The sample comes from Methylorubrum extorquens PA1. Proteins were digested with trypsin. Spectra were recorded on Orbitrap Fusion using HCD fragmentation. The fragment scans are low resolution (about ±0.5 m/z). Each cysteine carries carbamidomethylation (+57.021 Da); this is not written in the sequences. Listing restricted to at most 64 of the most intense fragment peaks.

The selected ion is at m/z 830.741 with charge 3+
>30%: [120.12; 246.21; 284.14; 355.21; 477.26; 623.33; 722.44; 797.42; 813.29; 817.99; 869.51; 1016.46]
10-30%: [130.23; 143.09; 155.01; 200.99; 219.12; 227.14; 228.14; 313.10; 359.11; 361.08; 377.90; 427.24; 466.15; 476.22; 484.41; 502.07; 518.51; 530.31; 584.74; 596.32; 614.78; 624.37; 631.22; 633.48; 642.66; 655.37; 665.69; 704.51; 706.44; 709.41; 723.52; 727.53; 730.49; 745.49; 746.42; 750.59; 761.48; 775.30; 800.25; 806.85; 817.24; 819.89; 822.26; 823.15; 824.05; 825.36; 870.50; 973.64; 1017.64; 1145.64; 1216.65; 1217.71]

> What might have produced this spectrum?
STGIGDTIFVGPEAEFFVFDDVK - 99%

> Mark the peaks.
120.12 (F immonium) | 246.21 (y2) | 359.11 (b4) | 476.22 (y4) | 623.33 (y5) | 624.37 (y5 M+1) | 722.44 (y6) | 723.52 (y6 M+1) | 745.49 (b8) | 750.59 (y13²⁺) | 800.25 (y14²⁺) | 869.51 (y7) | 870.50 (y7 M+1) | 973.64 (b10-H2O) | 1016.46 (y8) | 1017.64 (y8 M+1) | 1145.64 (y9 or b12) | 1216.65 (y10) | 1217.71 (y10 M+1)

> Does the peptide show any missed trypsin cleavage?
Zero.

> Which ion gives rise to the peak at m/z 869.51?
What appears at m/z 869.51 is y7, namely the last 7 residues (FVFDDVK), charge 1+.